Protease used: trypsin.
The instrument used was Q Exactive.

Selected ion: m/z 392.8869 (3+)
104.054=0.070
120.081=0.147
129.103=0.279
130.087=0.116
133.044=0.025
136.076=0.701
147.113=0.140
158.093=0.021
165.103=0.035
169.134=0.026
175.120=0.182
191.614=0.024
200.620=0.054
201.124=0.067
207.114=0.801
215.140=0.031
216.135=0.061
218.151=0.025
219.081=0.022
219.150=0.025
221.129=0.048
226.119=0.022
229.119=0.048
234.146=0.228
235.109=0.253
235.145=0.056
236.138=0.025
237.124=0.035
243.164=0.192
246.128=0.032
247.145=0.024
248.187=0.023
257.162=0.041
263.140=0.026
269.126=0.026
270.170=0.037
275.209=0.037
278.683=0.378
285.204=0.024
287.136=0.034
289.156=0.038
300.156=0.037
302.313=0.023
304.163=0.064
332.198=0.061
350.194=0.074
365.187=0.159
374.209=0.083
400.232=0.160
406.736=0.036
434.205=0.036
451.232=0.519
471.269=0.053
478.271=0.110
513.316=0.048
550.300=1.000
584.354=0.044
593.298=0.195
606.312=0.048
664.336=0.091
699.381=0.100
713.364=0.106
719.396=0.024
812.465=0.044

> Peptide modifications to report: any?
None.

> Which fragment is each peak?
- immonium M, 104.05
- y1-H2O, 129.10
- y1-NH3, 130.09
- y1, 147.11
- b3-H2O²⁺, 191.61
- b3²⁺, 200.62
- y2-H2O, 216.14
- y2, 234.15
- b4²⁺, 257.16
- b2, 285.20
- internal DLA, 300.16
- b6²⁺, 350.19
- y3, 365.19
- b3, 400.23
- b7²⁺, 406.74
- y4, 478.27
- b4, 513.32
- b5, 584.35
- y5, 593.30
- y6, 664.34
- b6, 699.38
- b7, 812.47

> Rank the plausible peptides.
RKDLADLMSK
Certainty: 0.99

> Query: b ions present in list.
b2, b3, b4, b5, b6 and b7.

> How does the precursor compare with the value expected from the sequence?
Error in ppm: +4.8 (calculated m/z 392.8850).

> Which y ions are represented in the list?
y1, y2, y3, y4, y5 and y6.